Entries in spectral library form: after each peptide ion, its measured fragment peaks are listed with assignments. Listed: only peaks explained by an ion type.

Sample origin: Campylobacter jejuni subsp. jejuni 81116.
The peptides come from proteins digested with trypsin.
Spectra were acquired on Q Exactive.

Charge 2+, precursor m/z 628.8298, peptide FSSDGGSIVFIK
120.081 100 imm(F)
207.113 18 a2
235.108 5 b2
258.146 3 GSI internal
260.194 4 y2
407.263 9 y3
506.336 5 y4
820.494 8 y8
935.509 4 y9
1022.555 9 y10
1109.580 6 y11
Reliability: very high, 99%

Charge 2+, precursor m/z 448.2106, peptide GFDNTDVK
120.081 100 imm(F)
147.113 14 y1
177.102 66 a2
202.083 2 DN-28 internal
205.097 6 b2
228.170 2 y2-18
230.077 10 DN internal
246.181 19 y2
263.102 2 FD internal
313.112 4 DNT-18 internal
331.125 5 DNT internal
446.155 10 DNTD internal
462.256 4 y4
559.274 2 y5-17
576.299 7 y5
674.302 4 y6-17
691.325 23 y6
Reliability: very high, 99%

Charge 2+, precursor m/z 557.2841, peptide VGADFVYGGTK
120.081 76 imm(F)
136.076 67 imm(Y)
147.112 53 y1
157.099 100 b2
228.132 17 b3
305.183 23 y3
334.139 10 ADF internal
362.202 62 y4
462.233 11 a5
490.229 12 b5
507.257 8 y5-18
525.267 92 y5
624.336 45 y6
771.402 38 y7
886.432 38 y8
957.467 23 y9
1014.488 79 y10
Reliability: very high, 99%

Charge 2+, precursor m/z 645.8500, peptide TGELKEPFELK
102.055 15 imm(E)
120.081 24 imm(F)
129.101 100 y1-18
147.111 37 y1
288.119 20 b3
371.229 5 y3-18
595.327 5 y10^2+
633.361 14 y5
658.341 7 b6
744.393 8 y6-18
762.403 7 y6
890.501 9 y7
1003.577 6 y8
1031.502 5 b9
Reliability: very high, 99%

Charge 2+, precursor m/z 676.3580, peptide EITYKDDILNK
136.076 33 imm(Y)
147.111 47 y1
215.139 100 a2
244.128 32 y2-17
261.155 44 y2
326.166 26 b3-18
374.240 15 y3
472.241 12 KDDI internal
487.324 11 y4
555.296 18 y9^2+
585.326 10 y5-17
667.355 12 precursor-18^2+
717.379 20 y6
845.470 25 y7
865.388 14 b7
978.471 9 b8
1008.537 14 y8
1109.585 28 y9
Reliability: very high, 99%